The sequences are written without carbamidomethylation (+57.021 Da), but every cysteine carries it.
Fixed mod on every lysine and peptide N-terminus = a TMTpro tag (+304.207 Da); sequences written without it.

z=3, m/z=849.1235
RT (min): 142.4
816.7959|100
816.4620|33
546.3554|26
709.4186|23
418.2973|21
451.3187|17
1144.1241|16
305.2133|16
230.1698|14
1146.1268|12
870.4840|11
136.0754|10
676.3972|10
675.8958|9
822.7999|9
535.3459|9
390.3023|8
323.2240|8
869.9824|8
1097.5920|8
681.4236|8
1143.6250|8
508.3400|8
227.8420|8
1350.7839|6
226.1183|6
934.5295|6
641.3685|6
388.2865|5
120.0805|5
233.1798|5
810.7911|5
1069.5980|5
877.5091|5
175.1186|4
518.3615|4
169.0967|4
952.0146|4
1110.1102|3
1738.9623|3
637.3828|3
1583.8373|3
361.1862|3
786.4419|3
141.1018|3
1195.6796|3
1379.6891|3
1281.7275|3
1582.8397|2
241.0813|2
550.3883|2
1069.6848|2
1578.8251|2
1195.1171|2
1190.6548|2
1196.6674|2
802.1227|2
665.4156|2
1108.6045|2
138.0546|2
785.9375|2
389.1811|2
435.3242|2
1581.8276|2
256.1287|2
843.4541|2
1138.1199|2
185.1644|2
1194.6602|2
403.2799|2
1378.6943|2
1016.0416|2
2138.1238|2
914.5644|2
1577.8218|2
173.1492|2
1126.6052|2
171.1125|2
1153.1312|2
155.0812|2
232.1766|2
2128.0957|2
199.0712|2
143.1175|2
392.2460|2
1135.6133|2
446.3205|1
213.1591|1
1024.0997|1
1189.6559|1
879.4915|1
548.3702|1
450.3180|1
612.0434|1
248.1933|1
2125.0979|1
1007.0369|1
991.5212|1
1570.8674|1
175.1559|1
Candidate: LQYPAGYPS[+79.9663]DKEGK (0.99)
Molecular formula: C94[13C]21H181N20[15N]6O35P; Calculated monoisotopic mass: 2544.3447 Da; Precursor error: +1.6 ppm; Matched intensity: 47%; Cleavages seen: 10 of 13; Organism: Homo sapiens; Neutral mass: 2544.349 Da
Fragment ions: 136.0754 [immonium Y] | 226.1183 [internal PAG] | 305.2133 [whole tag] | 389.1811 [internal QYP] | 390.3023 [a1] | 418.2973 [b1] | 451.3187 [y1] | 508.3400 [y2] | 518.3615 [a2] | 535.3459 [y4(2+)] | 546.3554 [b2] | 637.3828 [y3] | 675.8958 [y7-98(2+)] | 676.3972 [y7-98(2+)+i] | 681.4236 [a3] | 709.4186 [b3] | 785.9375 [y9-98(2+)] | 786.4419 [y9-98(2+)+i] | 816.4620 [prec-98(3+)] | 869.9824 [y11-98(2+)] | 870.4840 [y11-98(2+)+i] | 877.5091 [b5] | 934.5295 [b6] | 1069.5980 [a7] | 1069.6848 [y4] | 1097.5920 [b7] | 1350.7839 [y7-98] | 1378.6943 [b10-98] | 1379.6891 [b10-98+i] | 1570.8674 [y9-98] | 1738.9623 [y11-98]

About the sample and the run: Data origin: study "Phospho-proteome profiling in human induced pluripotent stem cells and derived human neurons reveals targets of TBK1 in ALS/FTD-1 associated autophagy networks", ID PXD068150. Species sampled: Homo sapiens. Conditions of this sample: method: TMTpro 18-plex, Orbitrap HCD MS2. Cleaved with trypsin. The data were collected using HCD fragmentation.